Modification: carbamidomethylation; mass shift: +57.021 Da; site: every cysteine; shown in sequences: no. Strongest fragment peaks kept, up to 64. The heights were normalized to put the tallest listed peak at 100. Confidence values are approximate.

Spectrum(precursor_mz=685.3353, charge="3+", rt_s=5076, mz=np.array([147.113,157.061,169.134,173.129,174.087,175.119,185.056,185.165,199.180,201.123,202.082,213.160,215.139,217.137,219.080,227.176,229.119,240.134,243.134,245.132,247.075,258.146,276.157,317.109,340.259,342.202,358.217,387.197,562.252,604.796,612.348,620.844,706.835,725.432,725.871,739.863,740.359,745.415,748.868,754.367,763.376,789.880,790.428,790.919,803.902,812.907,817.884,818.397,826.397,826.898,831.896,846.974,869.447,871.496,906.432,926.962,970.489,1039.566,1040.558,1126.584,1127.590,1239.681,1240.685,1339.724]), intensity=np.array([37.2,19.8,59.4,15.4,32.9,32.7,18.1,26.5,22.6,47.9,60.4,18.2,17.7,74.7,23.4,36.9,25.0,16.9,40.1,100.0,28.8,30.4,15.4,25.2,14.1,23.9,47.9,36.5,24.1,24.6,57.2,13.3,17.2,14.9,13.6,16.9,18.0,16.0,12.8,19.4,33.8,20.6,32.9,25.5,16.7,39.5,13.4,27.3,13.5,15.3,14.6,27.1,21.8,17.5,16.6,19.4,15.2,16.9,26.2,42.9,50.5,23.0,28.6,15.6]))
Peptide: NSDIVIVTENIVENTVEK with a calcium ion in place of two protons (+37.947 Da) (unlocalised)
Match probability: 0.40
Alternatives: none in contention
Neutral mass: 2052.984 Da
Labelled peaks:
202.082  b2
812.907  y14++
147.113  y1
763.376  y13++
174.087  a2
258.146  y2-H2O
317.109  b3
342.202  internal-IVE
869.447  y15++
754.367  y13-H2O++
926.962  y16++
185.056  b2-NH3
706.835  y12++
803.902  y14-H2O++
276.157  y2
970.489  y17++

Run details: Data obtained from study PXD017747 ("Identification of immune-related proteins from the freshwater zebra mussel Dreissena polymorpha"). The biological material was derived from Dreissena polymorpha. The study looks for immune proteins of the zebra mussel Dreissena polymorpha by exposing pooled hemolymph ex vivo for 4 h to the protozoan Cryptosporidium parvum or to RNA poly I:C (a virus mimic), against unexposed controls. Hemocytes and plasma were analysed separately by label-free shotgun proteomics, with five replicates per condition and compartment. Proteolytic enzyme: trypsin. Measurements were performed with Q Exactive HF as the instrument.